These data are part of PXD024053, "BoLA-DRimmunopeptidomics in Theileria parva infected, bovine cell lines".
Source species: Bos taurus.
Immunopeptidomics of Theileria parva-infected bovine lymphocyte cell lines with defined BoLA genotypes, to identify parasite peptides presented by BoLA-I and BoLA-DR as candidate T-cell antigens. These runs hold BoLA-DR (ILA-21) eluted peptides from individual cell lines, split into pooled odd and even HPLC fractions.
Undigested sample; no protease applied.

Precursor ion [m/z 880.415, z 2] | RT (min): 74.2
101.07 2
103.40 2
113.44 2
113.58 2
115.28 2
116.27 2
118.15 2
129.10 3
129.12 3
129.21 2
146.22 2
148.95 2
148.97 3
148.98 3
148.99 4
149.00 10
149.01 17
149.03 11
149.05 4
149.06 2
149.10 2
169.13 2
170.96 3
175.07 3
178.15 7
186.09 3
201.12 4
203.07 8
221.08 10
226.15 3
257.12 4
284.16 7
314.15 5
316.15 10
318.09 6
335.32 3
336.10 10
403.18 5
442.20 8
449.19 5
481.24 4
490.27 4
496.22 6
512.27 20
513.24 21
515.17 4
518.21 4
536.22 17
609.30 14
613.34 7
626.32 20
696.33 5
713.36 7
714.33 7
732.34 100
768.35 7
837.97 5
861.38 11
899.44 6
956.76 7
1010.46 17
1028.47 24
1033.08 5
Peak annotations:
mz,ion
221.08,y2 +SD
336.10,y3 +D
449.19,y4 +L
536.22,y5 +S
732.34,y7 +PV
861.38,y8 +E
186.09,b2 +NA
314.15,b3 +Q
442.20,b4 +Q
513.24,b5 +A
626.32,b6 +L
713.36,b7 +S
899.44,b8 +W
1028.47,b9 +E
203.07,y2-H2O
318.09,y3-H2O
518.21,y5-H2O
714.33,y7-H2O
496.22,b5-NH3
609.30,b6-NH3
696.33,b7-NH3
1010.46,b9-H2O
201.12,internal-LS
257.12,internal-QQ
284.16,internal-PVS
316.15,internal-SLD
403.18,internal-SLDS
512.27,internal-PVSLD
101.07,immonium Q
Candidates:
1. NAQQALSWEPVSLDSD, 0.99
Modified residues: none | Explained intensity: 72% | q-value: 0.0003 | From protein: Interferon gamma receptor 2 (IFNGR2, A0A3Q1MMH6) | Position in protein: 74-89 | Organism: Bos taurus | Residues the ladder does not order: N1-A2, P10-V11, S15-D16